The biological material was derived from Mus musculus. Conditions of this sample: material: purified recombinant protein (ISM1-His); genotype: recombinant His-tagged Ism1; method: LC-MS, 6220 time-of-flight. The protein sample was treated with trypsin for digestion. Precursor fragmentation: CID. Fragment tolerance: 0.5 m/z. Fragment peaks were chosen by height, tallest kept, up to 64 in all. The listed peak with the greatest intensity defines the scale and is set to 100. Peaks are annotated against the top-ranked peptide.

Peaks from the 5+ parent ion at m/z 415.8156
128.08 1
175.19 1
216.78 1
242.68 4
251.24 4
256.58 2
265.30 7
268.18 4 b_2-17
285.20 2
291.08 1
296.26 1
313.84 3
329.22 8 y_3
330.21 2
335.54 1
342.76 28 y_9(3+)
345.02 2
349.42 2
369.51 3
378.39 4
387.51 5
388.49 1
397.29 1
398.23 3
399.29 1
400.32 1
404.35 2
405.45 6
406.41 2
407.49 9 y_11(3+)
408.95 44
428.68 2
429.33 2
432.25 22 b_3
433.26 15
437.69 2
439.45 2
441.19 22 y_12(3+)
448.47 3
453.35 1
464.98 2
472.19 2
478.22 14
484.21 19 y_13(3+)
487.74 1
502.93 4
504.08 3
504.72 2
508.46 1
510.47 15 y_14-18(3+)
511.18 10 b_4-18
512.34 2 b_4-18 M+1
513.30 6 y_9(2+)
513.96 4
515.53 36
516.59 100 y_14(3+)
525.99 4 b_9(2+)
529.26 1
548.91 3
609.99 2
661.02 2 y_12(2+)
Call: QRFPPETGHPSLQRDGPR (99%)
Modifications: none; Formula: C89H139N31O27; Calculated mass: 2074.0457 Da; Precursor error: -1.9 ppm; Intensity explained: 55%; Cleavages seen: 7 of 17; From protein: Isthmin-1 (Ism1, A2ATD1); Species: Mus musculus; Precursor neutral mass: 2074.042 Da